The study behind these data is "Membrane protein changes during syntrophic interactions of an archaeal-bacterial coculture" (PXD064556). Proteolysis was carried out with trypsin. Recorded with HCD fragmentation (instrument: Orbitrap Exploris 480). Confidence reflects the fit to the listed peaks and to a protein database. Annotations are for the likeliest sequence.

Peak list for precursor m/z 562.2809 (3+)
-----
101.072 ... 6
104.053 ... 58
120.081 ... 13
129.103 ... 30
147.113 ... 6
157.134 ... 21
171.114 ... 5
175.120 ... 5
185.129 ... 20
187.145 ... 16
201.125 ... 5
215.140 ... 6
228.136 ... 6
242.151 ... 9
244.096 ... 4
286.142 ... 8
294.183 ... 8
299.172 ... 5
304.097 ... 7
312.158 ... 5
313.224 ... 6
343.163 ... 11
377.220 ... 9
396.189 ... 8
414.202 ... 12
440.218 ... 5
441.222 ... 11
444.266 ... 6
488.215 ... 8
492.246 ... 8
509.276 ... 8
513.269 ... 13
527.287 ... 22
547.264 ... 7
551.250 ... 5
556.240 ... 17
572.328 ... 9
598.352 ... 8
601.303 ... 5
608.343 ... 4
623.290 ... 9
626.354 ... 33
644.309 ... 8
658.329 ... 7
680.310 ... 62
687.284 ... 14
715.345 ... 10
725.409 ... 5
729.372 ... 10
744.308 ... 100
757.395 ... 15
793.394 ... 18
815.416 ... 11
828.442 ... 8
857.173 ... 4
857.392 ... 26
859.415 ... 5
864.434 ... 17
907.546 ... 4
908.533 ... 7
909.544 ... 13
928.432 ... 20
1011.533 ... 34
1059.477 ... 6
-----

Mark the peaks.
147.113 y_1; 294.183 y_2; 441.222 y_3; 556.240 y_4; 687.284 y_5; 744.308 y_6; 857.392 y_7; 928.432 y_8; 1059.477 y_9; 185.129 b_2; 242.151 b_3; 527.287 b_6; 626.354 b_7; 757.395 b_8; 828.442 b_9; 129.103 y_1-H2O; 377.220 y_3-CH4SO; 492.246 y_4-CH4SO; 623.290 y_5-CH4SO; 680.310 y_6-CH4SO; 793.394 y_7-CH4SO; 864.434 y_8-CH4SO; 509.276 b_6-H2O; 608.343 b_7-H2O; 157.134 a_2; 171.114 internal-VA; 228.136 internal-AGV; 286.142 internal-VAD; 299.172 internal-AGVA; 304.097 internal-GMD; 343.163 internal-GVAD; 104.053 Imm-M; 120.081 Imm-F

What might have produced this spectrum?
IAGVADVMALGMDM[Oxidation]FK (98%)

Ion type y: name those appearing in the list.
y1, y2, y3, y4, y5, y6, y7, y8 and y9.

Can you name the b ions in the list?
b2, b3, b6, b7, b8 and b9.